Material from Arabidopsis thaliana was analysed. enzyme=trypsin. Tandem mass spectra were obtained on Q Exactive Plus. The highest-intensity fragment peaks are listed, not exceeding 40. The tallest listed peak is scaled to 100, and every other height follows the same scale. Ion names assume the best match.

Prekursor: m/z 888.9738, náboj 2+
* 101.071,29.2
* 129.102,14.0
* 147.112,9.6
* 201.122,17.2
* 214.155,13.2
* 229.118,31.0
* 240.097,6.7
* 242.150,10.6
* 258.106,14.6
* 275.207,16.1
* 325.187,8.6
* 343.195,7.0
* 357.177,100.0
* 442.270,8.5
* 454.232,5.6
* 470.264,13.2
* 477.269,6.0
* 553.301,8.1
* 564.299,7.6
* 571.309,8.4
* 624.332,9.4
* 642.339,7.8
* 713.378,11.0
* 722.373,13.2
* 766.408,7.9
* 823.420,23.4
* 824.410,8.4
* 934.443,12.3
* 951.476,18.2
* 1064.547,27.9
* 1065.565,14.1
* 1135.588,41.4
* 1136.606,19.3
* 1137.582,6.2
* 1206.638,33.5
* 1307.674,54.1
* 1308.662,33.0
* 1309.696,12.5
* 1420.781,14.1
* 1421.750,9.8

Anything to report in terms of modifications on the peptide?
No.

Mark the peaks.
147.112 -> y1, 275.207 -> y2, 477.269 -> y4, 564.299 -> y5, 722.373 -> y7, 823.420 -> y8, 951.476 -> y9, 1064.547 -> y10, 1135.588 -> y11, 1206.638 -> y12, 1307.674 -> y13, 1420.781 -> y14, 229.118 -> b2, 357.177 -> b3, 470.264 -> b4, 571.309 -> b5, 642.339 -> b6, 713.378 -> b7, 129.102 -> y1-H2O, 934.443 -> y9-NH3, 766.408 -> y15-NH3 2+, 553.301 -> b5-H2O, 624.332 -> b6-H2O, 201.122 -> a2, 442.270 -> a4, 214.155 -> int QI-CO, 240.097 -> int EQ-H2O, 242.150 -> int QI, 258.106 -> int EQ, 325.187 -> int QIT-H2O, 343.195 -> int QIT, 101.071 -> imm Q

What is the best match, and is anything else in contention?
VEQITAALQTGTSSDKK
Probability: 99%

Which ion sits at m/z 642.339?
At m/z 642.339 the ion is b6, which denotes the first 6 residues (VEQITA), charge 1+.

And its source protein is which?
Beta carbonic anhydrase 1, chloroplastic (BCA1, P27140), residues 108 to 124; number of other genes with the same peptide: 2.

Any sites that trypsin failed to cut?
No cut occurred after K16, so the count is 1.

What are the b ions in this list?
b2, b3, b4, b5, b6 and b7.